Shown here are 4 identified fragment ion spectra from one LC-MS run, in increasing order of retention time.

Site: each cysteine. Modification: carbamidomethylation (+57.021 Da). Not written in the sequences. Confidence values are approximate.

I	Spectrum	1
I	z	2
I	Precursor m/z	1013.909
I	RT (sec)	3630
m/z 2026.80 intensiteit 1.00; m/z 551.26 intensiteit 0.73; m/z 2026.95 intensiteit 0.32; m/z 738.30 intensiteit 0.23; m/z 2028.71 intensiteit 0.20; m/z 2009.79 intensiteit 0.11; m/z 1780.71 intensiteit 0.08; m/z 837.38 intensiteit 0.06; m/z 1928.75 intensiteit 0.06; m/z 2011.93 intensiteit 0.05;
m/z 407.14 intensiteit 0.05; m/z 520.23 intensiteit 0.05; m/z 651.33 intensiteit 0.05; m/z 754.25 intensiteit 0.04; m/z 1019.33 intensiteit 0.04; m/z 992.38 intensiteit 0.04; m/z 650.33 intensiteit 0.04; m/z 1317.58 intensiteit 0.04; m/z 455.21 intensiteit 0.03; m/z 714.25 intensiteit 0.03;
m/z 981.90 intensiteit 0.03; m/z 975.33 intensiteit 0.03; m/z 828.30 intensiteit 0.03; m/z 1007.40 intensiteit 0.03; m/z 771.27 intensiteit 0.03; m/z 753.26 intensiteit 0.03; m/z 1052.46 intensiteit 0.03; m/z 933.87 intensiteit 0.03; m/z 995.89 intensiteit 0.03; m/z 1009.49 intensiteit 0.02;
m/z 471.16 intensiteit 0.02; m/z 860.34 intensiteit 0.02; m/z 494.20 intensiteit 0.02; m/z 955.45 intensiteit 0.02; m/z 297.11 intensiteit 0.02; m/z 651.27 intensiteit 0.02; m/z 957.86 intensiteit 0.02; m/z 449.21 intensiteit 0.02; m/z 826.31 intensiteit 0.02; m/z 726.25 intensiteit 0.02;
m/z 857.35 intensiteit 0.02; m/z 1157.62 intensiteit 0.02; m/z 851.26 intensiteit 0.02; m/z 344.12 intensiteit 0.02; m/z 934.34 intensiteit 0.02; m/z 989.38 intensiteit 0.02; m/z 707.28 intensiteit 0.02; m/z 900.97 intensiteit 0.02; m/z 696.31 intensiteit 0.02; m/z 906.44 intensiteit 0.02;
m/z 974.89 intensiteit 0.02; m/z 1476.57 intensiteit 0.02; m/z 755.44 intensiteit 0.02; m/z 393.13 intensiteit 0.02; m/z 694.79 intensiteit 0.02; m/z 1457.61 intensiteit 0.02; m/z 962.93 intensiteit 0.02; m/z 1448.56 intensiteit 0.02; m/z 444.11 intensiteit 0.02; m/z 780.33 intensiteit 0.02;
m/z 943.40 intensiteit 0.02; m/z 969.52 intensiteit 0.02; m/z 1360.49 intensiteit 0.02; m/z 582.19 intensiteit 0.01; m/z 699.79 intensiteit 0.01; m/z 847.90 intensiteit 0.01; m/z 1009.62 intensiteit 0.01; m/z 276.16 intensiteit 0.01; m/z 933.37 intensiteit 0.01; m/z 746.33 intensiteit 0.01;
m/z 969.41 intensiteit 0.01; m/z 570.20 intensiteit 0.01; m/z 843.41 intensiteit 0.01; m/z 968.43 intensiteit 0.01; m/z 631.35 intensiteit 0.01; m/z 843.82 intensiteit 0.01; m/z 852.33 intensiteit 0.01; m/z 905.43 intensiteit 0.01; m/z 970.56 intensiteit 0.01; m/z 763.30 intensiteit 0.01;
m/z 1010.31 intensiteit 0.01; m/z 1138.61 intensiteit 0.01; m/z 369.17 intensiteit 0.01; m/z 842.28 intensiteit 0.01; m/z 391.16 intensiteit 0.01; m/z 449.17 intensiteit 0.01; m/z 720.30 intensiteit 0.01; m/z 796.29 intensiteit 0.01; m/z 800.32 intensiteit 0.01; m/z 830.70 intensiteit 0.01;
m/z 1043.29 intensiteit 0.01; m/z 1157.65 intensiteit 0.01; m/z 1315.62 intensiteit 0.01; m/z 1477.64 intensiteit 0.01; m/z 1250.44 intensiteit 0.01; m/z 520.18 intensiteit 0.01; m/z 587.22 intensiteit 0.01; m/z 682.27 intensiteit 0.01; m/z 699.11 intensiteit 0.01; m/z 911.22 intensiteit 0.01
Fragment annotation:
m/z 551.26: y_4
m/z 650.33: y_5
m/z 1457.61: y_12
m/z 1780.71: y_14
m/z 407.14: b_3
m/z 570.20: b_4
m/z 771.27: b_6
m/z 828.30: b_7
m/z 975.33: b_8
m/z 1476.57: b_12
m/z 720.30: y_12-H2O²⁺
m/z 753.26: b_6-H2O
m/z 754.25: b_6-NH3
m/z 1360.49: b_11-NH3
m/z 1448.56: a_12
m/z 2026.80: precursor
Peptide call: VM[+15.9949]CYSNGM[+15.9949]WSEVPFCK - 99%
Mods: oxidation on M2 and oxidation on M8
Explained intensity: 46%
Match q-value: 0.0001
Measured neutral mass: 2025.803 Da

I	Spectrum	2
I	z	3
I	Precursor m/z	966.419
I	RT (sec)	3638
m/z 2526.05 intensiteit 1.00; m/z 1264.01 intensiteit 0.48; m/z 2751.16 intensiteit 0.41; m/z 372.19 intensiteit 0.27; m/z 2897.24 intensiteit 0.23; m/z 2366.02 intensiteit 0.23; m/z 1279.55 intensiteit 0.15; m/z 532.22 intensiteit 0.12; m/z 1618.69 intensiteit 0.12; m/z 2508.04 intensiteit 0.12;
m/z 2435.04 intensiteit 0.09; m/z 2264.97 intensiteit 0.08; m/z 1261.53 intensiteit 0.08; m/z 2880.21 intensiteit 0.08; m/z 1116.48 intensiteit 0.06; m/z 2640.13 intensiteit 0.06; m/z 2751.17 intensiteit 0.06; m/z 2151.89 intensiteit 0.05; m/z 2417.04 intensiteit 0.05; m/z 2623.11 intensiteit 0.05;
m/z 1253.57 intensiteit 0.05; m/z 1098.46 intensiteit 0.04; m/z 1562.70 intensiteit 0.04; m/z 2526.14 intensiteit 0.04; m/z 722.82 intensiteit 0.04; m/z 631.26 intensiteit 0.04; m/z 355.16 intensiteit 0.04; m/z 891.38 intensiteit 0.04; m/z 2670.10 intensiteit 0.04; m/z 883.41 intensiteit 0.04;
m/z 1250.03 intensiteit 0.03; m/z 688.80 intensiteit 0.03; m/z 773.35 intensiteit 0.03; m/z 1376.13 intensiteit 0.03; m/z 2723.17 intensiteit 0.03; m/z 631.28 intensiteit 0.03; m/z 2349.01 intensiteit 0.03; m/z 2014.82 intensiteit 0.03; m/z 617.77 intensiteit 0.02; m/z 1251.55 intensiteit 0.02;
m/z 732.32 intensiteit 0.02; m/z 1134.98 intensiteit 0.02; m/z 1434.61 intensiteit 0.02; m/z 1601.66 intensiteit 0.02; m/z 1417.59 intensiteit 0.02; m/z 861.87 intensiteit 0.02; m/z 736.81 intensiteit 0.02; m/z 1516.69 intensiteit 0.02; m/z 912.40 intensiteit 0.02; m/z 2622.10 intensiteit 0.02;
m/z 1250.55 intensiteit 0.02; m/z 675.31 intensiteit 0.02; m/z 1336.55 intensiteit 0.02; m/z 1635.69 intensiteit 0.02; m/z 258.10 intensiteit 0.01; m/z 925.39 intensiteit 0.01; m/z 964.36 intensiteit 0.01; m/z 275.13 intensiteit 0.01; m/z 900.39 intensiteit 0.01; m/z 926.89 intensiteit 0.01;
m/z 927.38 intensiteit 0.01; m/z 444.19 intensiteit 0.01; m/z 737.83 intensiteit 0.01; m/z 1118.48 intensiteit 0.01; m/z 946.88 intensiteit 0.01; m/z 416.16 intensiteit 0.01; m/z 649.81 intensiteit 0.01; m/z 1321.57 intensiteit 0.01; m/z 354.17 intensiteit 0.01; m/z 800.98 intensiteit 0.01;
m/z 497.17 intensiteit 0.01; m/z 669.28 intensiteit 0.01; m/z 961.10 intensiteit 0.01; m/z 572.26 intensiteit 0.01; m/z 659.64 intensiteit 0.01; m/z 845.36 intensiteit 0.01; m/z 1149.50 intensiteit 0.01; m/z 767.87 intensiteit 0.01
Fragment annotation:
m/z 275.13: y_2
m/z 372.19: y_3
m/z 532.22: y_4
m/z 883.41: y_7
m/z 1434.61: y_11
m/z 1618.69: y_13
m/z 891.38: y_14²⁺
m/z 416.16: b_3
m/z 572.26: b_4
m/z 1116.48: b_9
m/z 1279.55: b_10
m/z 688.80: b_11²⁺
m/z 732.32: b_12²⁺
m/z 1562.70: b_13
m/z 861.87: b_14²⁺
m/z 2014.82: b_16
m/z 2151.89: b_17
m/z 2264.97: b_18
m/z 2366.02: b_19
m/z 2526.05: b_20
m/z 2623.11: b_21
m/z 2751.17: b_22
m/z 258.10: y_2-NH3
m/z 354.17: y_3-H2O
m/z 355.16: y_3-NH3
m/z 1417.59: y_11-NH3
m/z 1601.66: y_13-NH3
m/z 1098.46: b_9-H2O
m/z 1261.53: b_10-H2O
m/z 631.28: b_10-H2O²⁺
m/z 2349.01: b_19-NH3
m/z 2508.04: b_20-H2O
m/z 1251.55: a_10
m/z 2723.17: a_22
m/z 2897.24: precursor
m/z 444.19: internal PCSV
Peptide call: WNDRPCSVTYPSVCEYHITCPQQ - 99%
Mods: only the fixed ones
Explained intensity: 63%
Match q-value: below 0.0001
Measured neutral mass: 2896.235 Da

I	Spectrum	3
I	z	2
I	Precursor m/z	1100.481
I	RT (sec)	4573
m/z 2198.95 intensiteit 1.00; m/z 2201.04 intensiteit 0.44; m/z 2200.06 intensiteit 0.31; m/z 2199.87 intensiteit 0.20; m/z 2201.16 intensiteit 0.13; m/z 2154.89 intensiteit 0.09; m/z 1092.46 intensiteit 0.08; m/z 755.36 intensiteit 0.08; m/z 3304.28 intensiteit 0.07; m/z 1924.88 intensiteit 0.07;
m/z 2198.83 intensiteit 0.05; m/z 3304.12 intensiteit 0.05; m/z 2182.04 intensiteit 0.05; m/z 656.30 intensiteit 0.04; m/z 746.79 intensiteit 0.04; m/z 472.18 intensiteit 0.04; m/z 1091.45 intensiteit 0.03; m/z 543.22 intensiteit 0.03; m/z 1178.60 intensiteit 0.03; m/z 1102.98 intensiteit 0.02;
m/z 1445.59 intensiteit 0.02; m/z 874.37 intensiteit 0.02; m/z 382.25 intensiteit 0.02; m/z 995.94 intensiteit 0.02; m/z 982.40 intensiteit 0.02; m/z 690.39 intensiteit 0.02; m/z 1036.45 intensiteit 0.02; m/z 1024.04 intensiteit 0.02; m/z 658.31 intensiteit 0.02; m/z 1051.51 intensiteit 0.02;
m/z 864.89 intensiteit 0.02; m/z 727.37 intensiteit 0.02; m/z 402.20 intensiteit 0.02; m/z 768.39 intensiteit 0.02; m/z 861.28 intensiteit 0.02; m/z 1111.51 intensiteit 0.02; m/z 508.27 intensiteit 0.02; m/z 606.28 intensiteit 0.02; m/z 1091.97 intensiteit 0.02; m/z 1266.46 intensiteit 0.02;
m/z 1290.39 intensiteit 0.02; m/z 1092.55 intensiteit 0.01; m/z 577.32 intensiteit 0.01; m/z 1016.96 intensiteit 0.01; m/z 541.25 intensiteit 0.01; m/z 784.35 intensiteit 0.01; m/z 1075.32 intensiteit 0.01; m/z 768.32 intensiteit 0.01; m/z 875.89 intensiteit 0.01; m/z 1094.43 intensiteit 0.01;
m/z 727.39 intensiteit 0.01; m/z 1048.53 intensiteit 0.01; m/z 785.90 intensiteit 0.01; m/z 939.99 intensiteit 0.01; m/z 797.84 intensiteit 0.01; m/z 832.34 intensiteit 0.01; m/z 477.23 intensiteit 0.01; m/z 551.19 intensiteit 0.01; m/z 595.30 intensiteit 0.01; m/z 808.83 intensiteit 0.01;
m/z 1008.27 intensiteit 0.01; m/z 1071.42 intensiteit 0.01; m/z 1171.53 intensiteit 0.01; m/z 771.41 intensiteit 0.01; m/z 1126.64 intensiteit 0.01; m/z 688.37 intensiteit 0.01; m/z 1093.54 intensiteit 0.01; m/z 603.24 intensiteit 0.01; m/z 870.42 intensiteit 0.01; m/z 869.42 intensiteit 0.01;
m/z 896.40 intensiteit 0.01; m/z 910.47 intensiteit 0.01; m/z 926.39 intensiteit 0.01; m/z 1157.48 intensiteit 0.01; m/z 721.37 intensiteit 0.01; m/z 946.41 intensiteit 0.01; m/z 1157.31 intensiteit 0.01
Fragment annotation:
m/z 768.32: y_6
m/z 896.40: y_7
m/z 1171.53: y_10
m/z 1445.59: y_12
m/z 864.89: y_15²⁺
m/z 1924.88: y_17
m/z 472.18: b_4
m/z 543.22: b_5
m/z 656.30: b_6
m/z 755.36: b_7
m/z 869.42: b_8
m/z 1091.97: precursor-NH3²⁺
m/z 870.42: b_8 isotope
Peptide call: DCPVALVNCGAFQWSCTSK - 90%
Mods: only the fixed ones
Explained intensity: 10%
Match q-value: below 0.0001
Measured neutral mass: 2198.947 Da

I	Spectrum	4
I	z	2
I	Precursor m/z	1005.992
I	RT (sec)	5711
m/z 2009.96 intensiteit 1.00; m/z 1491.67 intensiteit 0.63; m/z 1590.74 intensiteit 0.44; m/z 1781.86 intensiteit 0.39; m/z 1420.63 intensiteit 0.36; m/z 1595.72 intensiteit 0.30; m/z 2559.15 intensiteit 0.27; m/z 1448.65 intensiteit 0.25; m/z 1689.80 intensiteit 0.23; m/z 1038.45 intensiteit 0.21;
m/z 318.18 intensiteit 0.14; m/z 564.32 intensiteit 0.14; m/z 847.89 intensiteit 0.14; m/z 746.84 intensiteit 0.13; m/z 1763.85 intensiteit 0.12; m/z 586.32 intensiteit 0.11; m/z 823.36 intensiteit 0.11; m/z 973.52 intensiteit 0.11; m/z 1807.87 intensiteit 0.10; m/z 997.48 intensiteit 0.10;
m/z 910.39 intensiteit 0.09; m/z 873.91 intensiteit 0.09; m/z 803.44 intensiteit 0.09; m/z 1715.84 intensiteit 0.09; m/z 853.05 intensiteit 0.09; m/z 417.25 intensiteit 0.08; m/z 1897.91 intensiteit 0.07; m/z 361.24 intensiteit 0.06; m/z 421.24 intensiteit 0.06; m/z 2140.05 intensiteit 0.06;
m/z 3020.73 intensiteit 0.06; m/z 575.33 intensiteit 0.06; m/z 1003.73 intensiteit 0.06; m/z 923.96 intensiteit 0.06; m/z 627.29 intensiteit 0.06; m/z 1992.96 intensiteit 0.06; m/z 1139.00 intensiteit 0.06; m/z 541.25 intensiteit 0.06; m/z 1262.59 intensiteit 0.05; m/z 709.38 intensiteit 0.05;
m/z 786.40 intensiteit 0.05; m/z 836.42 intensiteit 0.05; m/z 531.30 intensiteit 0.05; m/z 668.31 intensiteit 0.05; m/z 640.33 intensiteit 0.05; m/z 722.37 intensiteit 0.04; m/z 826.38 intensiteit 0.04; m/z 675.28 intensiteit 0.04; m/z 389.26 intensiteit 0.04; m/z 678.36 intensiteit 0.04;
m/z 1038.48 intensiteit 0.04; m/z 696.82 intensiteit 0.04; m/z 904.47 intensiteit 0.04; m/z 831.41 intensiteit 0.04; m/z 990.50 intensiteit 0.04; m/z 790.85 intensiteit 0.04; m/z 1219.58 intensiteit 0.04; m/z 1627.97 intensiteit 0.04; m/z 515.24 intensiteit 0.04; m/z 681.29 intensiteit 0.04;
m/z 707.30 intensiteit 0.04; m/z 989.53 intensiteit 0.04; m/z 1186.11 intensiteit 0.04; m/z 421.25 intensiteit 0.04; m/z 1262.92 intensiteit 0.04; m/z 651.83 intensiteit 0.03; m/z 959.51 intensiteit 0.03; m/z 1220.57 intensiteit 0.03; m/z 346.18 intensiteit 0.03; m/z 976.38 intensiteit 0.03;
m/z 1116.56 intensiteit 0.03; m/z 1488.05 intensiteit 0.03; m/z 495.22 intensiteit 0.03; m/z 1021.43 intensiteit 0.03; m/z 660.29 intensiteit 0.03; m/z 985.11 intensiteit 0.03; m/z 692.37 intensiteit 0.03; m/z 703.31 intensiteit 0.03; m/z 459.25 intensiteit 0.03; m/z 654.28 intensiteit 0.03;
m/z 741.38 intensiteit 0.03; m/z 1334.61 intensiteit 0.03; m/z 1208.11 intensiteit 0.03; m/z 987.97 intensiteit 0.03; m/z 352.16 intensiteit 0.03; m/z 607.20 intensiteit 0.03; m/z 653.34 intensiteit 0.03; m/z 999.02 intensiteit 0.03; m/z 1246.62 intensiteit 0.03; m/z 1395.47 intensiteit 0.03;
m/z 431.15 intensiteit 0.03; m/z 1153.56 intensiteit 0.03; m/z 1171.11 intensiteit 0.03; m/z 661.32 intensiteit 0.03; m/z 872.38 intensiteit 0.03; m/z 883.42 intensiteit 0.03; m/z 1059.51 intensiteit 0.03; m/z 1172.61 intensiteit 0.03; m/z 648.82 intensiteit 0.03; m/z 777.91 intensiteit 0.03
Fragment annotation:
m/z 361.24: y_3
m/z 575.33: y_5
m/z 803.44: y_7
m/z 989.53: y_8
m/z 1219.58: y_10
m/z 318.18: b_3
m/z 417.25: b_4
m/z 564.32: b_5
m/z 678.36: b_6
m/z 661.32: b_6-NH3
m/z 997.48: precursor-NH3²⁺
Peptide call: GFIVFNNDDWDLDVTLK - 90%
Mods: none
Explained intensity: 9%
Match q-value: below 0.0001
Measured neutral mass: 2009.969 Da

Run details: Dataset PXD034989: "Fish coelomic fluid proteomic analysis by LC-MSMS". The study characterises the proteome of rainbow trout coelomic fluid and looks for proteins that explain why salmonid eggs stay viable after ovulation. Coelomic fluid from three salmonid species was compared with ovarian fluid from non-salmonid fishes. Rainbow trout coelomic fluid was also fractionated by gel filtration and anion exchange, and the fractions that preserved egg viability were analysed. The digesting enzyme was trypsin. The data come from timsTOF Pro.